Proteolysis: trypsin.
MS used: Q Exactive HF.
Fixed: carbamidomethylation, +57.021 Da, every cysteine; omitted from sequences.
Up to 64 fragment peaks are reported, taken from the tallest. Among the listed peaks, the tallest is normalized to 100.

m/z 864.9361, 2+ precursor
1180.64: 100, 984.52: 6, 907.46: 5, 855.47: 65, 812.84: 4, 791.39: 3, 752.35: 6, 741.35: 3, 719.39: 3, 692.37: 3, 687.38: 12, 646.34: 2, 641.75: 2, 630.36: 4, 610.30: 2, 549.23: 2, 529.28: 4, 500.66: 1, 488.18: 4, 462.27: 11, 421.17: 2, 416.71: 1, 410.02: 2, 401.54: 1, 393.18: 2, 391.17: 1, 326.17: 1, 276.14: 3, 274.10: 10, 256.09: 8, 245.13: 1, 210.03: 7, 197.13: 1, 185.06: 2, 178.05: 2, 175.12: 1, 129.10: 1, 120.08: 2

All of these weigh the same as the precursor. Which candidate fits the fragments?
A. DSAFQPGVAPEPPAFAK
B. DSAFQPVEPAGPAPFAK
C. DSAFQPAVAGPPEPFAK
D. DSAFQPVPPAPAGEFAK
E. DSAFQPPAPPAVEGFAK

DSAFQPVEPAGPAPFAK, choice B. Count of matched b and y ions: 5 for A, 9 for B, 5 for C, 5 for D and 4 for E.

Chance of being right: 99%
Peak assignments: 120.08 immonium F | 129.10 y1-H2O | 185.06 b2-H2O | 197.13 internal PV | 245.13 internal PF | 256.09 b3-H2O | 274.10 b3 | 276.14 internal FQ | 326.17 internal PVE | 393.18 a4 | 421.17 b4 | 462.27 y4 | 549.23 b5 | 630.36 y6 | 646.34 y13-NH3 2+ | 687.38 y7 | 719.39 y14-H2O 2+ | 855.47 y9 | 984.52 y10 | 1180.64 y12